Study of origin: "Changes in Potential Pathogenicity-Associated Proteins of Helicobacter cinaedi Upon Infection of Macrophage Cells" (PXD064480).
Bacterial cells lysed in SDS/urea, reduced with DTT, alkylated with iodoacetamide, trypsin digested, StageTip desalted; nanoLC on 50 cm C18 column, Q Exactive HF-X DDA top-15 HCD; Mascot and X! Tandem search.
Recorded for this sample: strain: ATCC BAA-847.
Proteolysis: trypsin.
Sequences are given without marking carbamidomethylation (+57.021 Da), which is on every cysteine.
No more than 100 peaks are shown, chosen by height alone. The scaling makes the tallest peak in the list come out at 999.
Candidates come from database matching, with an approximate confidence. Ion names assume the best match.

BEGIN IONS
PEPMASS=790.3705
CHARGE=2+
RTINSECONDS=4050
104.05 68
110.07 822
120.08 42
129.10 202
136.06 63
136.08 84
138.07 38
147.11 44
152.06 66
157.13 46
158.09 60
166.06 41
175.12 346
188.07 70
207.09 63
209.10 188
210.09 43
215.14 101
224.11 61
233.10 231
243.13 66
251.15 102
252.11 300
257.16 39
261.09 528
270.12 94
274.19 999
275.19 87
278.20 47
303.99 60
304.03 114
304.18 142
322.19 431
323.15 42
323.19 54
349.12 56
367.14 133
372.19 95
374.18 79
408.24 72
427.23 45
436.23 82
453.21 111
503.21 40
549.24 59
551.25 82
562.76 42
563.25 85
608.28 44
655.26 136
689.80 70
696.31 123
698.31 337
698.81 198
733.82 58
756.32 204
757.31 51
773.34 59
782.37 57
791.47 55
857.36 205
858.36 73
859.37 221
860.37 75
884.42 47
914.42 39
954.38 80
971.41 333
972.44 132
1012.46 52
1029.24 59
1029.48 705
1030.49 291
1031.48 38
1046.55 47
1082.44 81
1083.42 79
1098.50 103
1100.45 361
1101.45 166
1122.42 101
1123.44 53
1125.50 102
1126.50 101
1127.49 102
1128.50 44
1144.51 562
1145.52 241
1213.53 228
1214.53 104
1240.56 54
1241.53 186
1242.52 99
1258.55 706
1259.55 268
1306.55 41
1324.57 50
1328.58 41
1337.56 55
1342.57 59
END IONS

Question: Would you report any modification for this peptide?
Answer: Yes, namely deamidation on N5.

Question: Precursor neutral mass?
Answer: Result 1578.726 Da; calc: (m/z − 1.00728) × 2.

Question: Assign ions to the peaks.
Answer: H immonium at 110.07; F immonium at 120.08; Y immonium at 136.08; a2 at 157.13; y1-NH3 at 158.09; y1 at 175.12; int. AH at 209.10; int. HN-CO at 224.11; int. HN at 252.11; y2-NH3 at 257.16; y2 at 274.19; y2 iso1 at 275.19; b3-H2O at 304.18; b3 at 322.19; int. AHN at 323.15; b3 iso1 at 323.19; int. HNN[Deamidated] at 367.14; y3-NH3 at 372.19; a4 at 408.24; b4 at 436.23; y4 at 549.24; b5 at 551.25; b6 at 608.28; y11-NH3²⁺ at 689.80; y5 at 696.31; y11²⁺ at 698.31; y11²⁺ iso1 at 698.81; y12²⁺ at 733.82; y6 at 859.37; y6 iso1 at 860.37; b8 at 884.42; y8-NH3 at 1012.46; y8 at 1029.48; y8 iso1 at 1030.49; y9-NH3 at 1127.49; y9-NH3 iso1 at 1128.50; y9 at 1144.51; y9 iso1 at 1145.52; y10-NH3 at 1241.53; y10-NH3 iso1 at 1242.52; y10 at 1258.55; y10 iso1 at 1259.55; b11 at 1306.55

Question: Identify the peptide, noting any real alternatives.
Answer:
  LAHNN[Deamidated]GIYFCDVR (0.99)

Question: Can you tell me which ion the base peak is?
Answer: m/z 274.19, ion y2, the last 2 residues (VR), charge 1+.

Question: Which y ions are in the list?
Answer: y1, y2, y4, y5, y6, y8, y9, y10, y11 and y12.

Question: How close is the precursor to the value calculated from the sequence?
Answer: The calculated value is m/z 790.3697, and the resulting error is +1.0 ppm.

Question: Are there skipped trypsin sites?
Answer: There are none.